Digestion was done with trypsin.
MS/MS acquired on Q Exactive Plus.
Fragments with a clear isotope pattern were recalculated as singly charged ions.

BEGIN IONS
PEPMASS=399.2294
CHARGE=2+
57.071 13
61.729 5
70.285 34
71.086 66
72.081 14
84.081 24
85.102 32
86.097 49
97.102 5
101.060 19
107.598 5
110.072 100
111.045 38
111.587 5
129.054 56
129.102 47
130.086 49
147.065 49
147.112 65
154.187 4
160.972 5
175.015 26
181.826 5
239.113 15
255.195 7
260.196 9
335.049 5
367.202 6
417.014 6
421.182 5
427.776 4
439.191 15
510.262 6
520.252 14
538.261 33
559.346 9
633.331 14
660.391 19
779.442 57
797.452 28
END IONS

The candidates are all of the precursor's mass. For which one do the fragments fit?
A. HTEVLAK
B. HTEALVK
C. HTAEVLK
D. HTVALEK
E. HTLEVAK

C = HTAEVLK. A count of matched b and y ions gives 4 for A, 5 for B, 7 for C, 4 for D and 4 for E.

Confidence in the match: 0.95
Peak assignments:
y1	147.112
y2	260.196
y5	559.346
y6	660.391
b2	239.113
b4	439.191
b5	538.261
y1-H2O	129.102
y1-NH3	130.086
b4-H2O	421.182
b5-H2O	520.252
b6-H2O	633.331
a5	510.262
precursor	797.452
Imm-V	72.081
Imm-K-NH3	84.081
Imm-L/I	86.097
Imm-H	110.072